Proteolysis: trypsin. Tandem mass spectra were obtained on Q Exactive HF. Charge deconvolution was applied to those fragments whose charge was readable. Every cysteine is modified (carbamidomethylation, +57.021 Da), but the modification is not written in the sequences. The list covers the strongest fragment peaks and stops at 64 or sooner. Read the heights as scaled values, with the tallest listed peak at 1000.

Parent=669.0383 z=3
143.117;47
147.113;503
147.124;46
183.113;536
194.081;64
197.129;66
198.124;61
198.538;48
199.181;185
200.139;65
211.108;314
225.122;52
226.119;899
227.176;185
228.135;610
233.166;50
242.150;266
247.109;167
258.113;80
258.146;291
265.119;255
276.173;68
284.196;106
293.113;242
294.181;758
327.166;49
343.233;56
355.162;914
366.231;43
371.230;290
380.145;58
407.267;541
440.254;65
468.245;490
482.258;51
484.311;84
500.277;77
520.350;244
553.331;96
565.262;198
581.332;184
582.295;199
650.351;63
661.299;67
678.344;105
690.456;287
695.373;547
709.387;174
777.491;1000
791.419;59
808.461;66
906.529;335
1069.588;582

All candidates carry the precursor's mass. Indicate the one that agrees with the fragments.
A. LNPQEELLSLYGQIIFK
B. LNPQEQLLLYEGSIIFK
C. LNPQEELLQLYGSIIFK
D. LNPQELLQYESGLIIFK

LNPQELLQYESGLIIFK, labeled D. b and y ions matched to peaks: 6 for A, 7 for B, 6 for C and 12 for D.

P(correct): 99%
Fragment ions:
147.113,y1
198.124,int. PQ-CO
199.181,int. LL-CO
200.139,a2
211.108,b2-NH3
226.119,int. PQ
227.176,int. LL
228.135,b2
242.150,int. LQ
258.146,int. SGL
265.119,int. YE-CO
276.173,y2-H2O
284.196,int. GLI
293.113,int. YE
294.181,y2
355.162,int. PQE
371.230,int. SGLI
380.145,int. YES
407.267,y3
468.245,int. PQEL
520.350,y4
565.262,b5-NH3
581.332,int. PQELL
582.295,b5
678.344,b6-NH3
690.456,y6
695.373,b6
709.387,int. PQELLQ
777.491,y7
808.461,b7
906.529,y8
1069.588,y9